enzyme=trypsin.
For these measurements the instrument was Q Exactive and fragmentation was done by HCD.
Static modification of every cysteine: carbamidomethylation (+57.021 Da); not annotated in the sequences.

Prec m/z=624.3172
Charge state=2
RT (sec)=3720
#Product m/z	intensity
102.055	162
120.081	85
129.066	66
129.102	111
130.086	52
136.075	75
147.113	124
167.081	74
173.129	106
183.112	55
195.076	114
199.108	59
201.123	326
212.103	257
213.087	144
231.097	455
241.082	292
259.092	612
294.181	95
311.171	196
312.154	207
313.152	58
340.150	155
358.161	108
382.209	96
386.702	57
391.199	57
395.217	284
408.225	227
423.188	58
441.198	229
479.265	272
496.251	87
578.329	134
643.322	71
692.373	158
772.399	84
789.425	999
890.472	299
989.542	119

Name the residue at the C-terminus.
It is lysine (K).

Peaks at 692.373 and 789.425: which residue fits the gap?
The step is 97.052; proline (P) has residue mass 97.053 and matches it.

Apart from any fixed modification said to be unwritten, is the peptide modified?
No modifications to list.

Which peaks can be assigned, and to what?
102.06 a1; 120.08 imm F; 129.10 y1-H2O; 130.09 y1-NH3; 147.11 y1; 173.13 int VT-CO; 183.11 int VT-H2O; 199.11 int TP; 201.12 int VT; 212.10 int PN; 231.10 a2; 241.08 b2-H2O; 259.09 b2; 294.18 y2; 311.17 int PNV; 313.15 int TPN; 340.15 b3-H2O; 358.16 b3; 382.21 int PNVA; 386.70 y7-NH3 2+; 391.20 y3-NH3; 395.22 y7 2+; 408.23 y3; 441.20 b4-H2O; 479.27 y4; 496.25 int PNVAN; 578.33 y5; 643.32 int PNVANF; 692.37 y6; 772.40 y7-NH3; 789.43 y7; 890.47 y8; 989.54 y9

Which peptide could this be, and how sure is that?
EEVTPNVANFK (prob. 99%)

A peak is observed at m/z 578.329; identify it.
Peak m/z 578.329 -> y5: the last 5 residues (VANFK), charge 1+.

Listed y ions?
y1, y2, y3, y4, y5, y6, y7, y8 and y9.